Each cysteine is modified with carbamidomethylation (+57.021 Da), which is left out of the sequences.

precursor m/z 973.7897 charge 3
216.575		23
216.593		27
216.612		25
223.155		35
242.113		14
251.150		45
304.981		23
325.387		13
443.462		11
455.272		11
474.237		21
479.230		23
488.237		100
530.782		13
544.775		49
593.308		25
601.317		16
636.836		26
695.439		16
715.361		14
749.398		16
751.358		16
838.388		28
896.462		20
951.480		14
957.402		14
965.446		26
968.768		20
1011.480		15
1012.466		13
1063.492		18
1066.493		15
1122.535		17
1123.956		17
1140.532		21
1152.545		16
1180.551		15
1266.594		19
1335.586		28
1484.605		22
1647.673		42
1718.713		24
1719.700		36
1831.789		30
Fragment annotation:
b9(2+) 488.24
b10(2+) 544.78
b2 251.15
y14 1647.67
a2 223.16
y16 1831.79
b12(2+) 636.84
y5 593.31
y15 1718.71
b9-18(2+) 479.23
y13 1484.61
y10 1140.53
y8 896.46
y10-18 1122.54
b11(2+) 601.32
y7 749.40
y9 1011.48
b18(2+) 1012.47
Assignment: HLGITNDSHIIAYDNDEDFGVFSSPR, 0.90
PTMs: none; Precursor mass error: +0.1 ppm; Explained intensity: 52%; Bond coverage: 11 of 25; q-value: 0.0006

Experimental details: Digestion was done with trypsin. How were the spectra acquired? On Q Exactive HF-X, using HCD.